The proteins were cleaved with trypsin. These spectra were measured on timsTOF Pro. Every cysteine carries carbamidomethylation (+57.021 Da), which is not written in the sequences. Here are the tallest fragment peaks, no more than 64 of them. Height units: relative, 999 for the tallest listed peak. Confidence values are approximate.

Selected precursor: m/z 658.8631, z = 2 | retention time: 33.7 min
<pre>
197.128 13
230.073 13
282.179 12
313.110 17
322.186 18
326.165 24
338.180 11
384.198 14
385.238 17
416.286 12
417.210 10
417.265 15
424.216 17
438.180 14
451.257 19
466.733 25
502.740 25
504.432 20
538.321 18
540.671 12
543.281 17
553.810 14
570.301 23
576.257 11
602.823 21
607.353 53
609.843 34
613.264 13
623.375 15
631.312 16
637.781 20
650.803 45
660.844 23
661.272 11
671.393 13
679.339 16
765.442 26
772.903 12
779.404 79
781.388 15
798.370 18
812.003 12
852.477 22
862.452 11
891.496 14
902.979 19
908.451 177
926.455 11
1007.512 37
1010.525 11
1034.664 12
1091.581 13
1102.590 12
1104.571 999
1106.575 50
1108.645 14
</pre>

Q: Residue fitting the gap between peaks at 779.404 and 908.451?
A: For a gap of 129.047, the match is glutamate (E), with residue mass 129.043.

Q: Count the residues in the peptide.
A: Peptide length = 12 residues.

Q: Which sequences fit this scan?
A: LVPVEGDGVIYR (confidence 0.99)

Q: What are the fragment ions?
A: y2 at 338.18; y5 at 607.35; y7 at 779.40; y8 at 908.45; y9 at 1007.51; y10 at 1104.57; b5 at 538.32; int. VP at 197.13

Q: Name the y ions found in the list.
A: y2, y5, y7, y8, y9 and y10.

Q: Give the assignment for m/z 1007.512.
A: The identity of the m/z 1007.512 peak is y9: the last 9 residues (VEGDGVIYR), charge 1+.